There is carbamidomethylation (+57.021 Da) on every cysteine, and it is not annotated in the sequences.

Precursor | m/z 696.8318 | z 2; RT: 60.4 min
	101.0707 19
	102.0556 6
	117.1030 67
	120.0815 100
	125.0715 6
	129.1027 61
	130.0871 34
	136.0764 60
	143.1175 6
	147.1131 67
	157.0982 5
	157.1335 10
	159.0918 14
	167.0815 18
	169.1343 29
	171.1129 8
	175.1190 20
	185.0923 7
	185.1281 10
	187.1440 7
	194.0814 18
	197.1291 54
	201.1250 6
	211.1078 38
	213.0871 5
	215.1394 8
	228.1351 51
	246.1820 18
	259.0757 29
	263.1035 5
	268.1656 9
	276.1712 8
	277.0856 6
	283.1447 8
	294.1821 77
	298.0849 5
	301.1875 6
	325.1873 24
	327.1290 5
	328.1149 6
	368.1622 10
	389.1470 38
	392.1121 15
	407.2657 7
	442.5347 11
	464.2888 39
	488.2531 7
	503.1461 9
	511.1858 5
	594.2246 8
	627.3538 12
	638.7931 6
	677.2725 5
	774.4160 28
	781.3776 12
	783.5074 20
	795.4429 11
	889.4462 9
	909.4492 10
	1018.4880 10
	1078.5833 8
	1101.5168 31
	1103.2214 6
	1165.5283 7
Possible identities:
* VQM(ox)EDFYGIFK (confidence 99%)
Formula: C65H93N13O19S; Precursor error: +4.2 ppm; Explained intensity: 56%; Bond coverage: 9 of 10; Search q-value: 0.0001; Precursor neutral mass: 1391.649 Da
Fragment annotation:
	101.0707 19 Imm-Q
	102.0556 6 Imm-E
	117.1030 67 none
	120.0815 100 Imm-F
	125.0715 6 none
	129.1027 61 y1-H2O
	130.0871 34 y1-NH3
	136.0764 60 Imm-Y
	143.1175 6 internal GI-CO
	147.1131 67 y1
	157.0982 5 none
	157.1335 10 none
	159.0918 14 none
	167.0815 18 none
	169.1343 29 none
	171.1129 8 internal GI
	175.1190 20 none
	185.0923 7 none
	185.1281 10 none
	187.1440 7 none
	194.0814 18 none
	197.1291 54 none
	201.1250 6 none
	211.1078 38 b2-NH3
	213.0871 5 none
	215.1394 8 none
	228.1351 51 b2
	246.1820 18 none
	259.0757 29 internal M(ox)E-H2O
	263.1035 5 internal DF
	268.1656 9 none
	276.1712 8 y2-H2O
	277.0856 6 internal M(ox)E
	283.1447 8 none
	294.1821 77 y2
	298.0849 5 none
	301.1875 6 none
	325.1873 24 none
	327.1290 5 none
	328.1149 6 none
	368.1622 10 internal FYG
	389.1470 38 none
	392.1121 15 internal M(ox)ED
	407.2657 7 y3
	442.5347 11 none
	464.2888 39 y4
	488.2531 7 none
	503.1461 9 none
	511.1858 5 none
	594.2246 8 none
	627.3538 12 y5
	638.7931 6 none
	677.2725 5 none
	774.4160 28 y6
	781.3776 12 none
	783.5074 20 none
	795.4429 11 none
	889.4462 9 y7
	909.4492 10 none
	1018.4880 10 y8
	1078.5833 8 none
	1101.5168 31 none
	1103.2214 6 none
	1165.5283 7 y9

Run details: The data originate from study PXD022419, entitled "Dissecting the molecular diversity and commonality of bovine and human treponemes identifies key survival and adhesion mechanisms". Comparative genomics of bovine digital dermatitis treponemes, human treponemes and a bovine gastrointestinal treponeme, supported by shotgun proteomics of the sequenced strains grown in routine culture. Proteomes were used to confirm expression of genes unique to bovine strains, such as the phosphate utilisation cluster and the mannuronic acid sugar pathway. The sample: organism: Treponema sp. T19; material: cell pellet. The protease used was trypsin. Source instrument: Q Exactive.